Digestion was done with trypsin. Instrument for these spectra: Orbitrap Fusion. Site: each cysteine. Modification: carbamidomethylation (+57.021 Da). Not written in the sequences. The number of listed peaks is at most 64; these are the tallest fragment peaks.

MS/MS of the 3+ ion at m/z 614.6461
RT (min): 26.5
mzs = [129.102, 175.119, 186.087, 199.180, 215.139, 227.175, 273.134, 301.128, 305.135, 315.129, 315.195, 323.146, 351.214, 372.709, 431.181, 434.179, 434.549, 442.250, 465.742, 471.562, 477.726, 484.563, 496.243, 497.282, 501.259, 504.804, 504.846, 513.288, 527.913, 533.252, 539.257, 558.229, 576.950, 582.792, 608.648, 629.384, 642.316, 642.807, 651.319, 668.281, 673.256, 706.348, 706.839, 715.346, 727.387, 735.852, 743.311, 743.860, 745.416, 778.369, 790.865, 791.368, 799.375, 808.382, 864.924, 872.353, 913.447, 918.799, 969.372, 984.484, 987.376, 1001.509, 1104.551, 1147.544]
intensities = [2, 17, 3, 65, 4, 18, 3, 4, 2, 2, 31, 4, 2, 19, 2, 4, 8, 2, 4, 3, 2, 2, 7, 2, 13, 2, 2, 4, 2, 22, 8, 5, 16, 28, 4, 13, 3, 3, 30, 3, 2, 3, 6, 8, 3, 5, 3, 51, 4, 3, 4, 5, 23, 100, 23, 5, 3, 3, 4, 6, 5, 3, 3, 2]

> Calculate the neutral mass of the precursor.
Neutral mass: 1840.916 Da; formula: (m/z − 1.00728) × 3.

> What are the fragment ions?
808.38 = y14^2, 199.18 = a2, 743.86 = y13^2, 315.20 = y5^2, 651.32 = y11^2, 582.79 = y10^2, 799.38 = y14-H2O^2, 864.92 = y15^2, 372.71 = y6^2, 227.18 = b2, 175.12 = y1, 576.95 = y15^3, 501.26 = y9^2, 629.38 = y5, 539.26 = y14^3, 715.35 = y12^2, 496.24 = y13^3, 984.48 = y9-NH3, 706.84 = y12-NH3^2, 323.15 = internal-GQH, 301.13 = internal-HY, 513.29 = y4-NH3, 465.74 = y8^2, 608.65 = parent-H2O^3, 186.09 = internal-GQ, 642.81 = y11-NH3^2, 706.35 = y12-H2O^2, 642.32 = y11-H2O^2, 727.39 = y6-NH3, 913.45 = y8-NH3, 1001.51 = y9, 273.13 = internal-HY-CO, 442.25 = y3-NH3, 1147.54 = y10-NH3, 315.13 = internal-EGQ

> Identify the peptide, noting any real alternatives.
LIEGQHYAADDVAQRR - 0.99